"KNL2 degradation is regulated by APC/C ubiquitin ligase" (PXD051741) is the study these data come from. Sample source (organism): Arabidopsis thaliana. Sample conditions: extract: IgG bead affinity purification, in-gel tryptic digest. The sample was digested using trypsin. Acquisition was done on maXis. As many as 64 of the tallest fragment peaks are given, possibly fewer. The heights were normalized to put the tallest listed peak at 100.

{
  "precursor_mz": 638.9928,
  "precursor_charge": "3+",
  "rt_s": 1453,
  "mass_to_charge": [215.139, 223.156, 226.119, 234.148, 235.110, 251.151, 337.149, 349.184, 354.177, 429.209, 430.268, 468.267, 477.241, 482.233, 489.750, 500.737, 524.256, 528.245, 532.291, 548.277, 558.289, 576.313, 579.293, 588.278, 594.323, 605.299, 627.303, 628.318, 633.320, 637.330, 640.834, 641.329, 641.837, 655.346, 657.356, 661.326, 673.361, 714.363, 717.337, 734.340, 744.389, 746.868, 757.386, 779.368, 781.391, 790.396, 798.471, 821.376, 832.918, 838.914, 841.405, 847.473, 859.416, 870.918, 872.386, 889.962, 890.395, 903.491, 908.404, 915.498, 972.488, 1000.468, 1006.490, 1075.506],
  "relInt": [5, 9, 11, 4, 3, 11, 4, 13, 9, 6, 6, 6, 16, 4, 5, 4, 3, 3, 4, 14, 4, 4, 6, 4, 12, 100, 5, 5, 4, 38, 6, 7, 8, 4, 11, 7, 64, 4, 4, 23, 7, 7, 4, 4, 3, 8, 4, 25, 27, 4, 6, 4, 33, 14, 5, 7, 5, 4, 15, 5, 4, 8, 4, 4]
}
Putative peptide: HITLEYNENKPVTNSR, confident
Modified residues: none
Chemical formula: C82H131N25O28
Calculated monoisotopic mass: 1913.9595 Da
Bonds covered: 8 of 15
Precursor neutral mass: 1913.957 Da
Order not fixed by the main ion series: H1-I2, T3-E5, N7-E8, N9-K10, T13-S15
Peak identities: 223.16 a2, 251.15 b2, 477.24 y4, 500.74 b8^2, 558.29 y5-18, 576.31 y5, 594.32 b5, 633.32 p-17^3, 655.35 y6-18, 661.33 y11^2, 673.36 y6, 717.34 y12-17^2, 757.39 b6, 832.92 y14^2, 870.92 b15^2, 915.50 y8, 1000.47 b8